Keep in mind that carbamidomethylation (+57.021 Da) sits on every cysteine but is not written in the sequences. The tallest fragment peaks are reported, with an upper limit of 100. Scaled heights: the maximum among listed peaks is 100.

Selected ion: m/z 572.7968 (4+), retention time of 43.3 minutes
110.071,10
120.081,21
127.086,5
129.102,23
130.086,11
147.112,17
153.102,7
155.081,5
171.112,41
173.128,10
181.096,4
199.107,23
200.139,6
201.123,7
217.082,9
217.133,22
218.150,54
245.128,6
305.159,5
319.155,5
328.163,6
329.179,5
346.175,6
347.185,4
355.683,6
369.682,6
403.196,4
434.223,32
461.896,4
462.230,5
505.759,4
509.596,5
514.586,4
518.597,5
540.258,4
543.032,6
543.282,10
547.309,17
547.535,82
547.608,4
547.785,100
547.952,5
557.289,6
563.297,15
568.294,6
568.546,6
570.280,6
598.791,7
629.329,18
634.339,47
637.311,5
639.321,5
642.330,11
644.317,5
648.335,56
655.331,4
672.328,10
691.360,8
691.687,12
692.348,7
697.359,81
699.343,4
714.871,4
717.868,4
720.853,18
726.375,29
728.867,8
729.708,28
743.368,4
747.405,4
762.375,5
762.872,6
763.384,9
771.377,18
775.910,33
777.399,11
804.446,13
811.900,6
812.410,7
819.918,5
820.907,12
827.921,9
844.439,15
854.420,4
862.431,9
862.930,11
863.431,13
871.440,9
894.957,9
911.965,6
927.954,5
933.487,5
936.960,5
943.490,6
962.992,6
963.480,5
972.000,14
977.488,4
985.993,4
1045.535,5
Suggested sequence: TPFGPTHVNRTFEGLSLSEAK
Confidence in the match: 99%
PTMs: none
Formula: C102H158N28O32
Precursor mass error: -0.7 ppm
Backbone bonds with an ion: 16 of 20
Source protein: Radial spoke head protein 9 homolog (RSPH9, Q9H1X1)
Protein positions: 162-182
Species: Homo sapiens
Explained peaks: 147.112: y1, 218.150: y2, 434.223: y4, 547.309: y5, 634.339: y6, 804.446: y8, 933.487: y9, 726.375: y13^2+, 775.910: y14^2+, 844.439: y15^2+, 563.297: y15^3+, 894.957: y16^2+, 943.490: y17^2+, 629.329: y17^3+, 972.000: y18^2+, 648.335: y18^3+, 1045.535: y19^2+, 697.359: y19^3+, 729.708: y20^3+, 547.535: y20^4+, 199.107: b2, 346.175: b3, 403.196: b4, 369.682: b7^2+, 771.377: b14^2+, 514.586: b14^3+, 827.921: b15^2+, 871.440: b16^2+, 129.102: y1-18, 130.086: y1-17, 200.139: y2-18, 201.123: y2-17, 329.179: y3-18, 717.868: y13-17^2+, 963.480: y18-17^2+, 181.096: b2-18, 328.163: b3-18, 762.375: b14-18^2+, 862.431: b16-18^2+, 171.112: a2, 568.294: prec-18^4+, 127.086: internal GP-28, 155.081: internal GP, 217.082: internal SE, 217.133: internal PF-28, 245.128: internal PF, 637.311: internal PFGPTH, 110.071: imm(H), 120.081: imm(F), 547.785: y20^4+ isotope, 568.546: prec-18^4+ isotope, 762.872: b14-18^2+ isotope, 862.930: b16-18^2+ isotope, 863.431: b16-18^2+ 2nd isotope

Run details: Origin (species): Homo sapiens. Digestion protease: trypsin. The spectra were recorded with HCD fragmentation.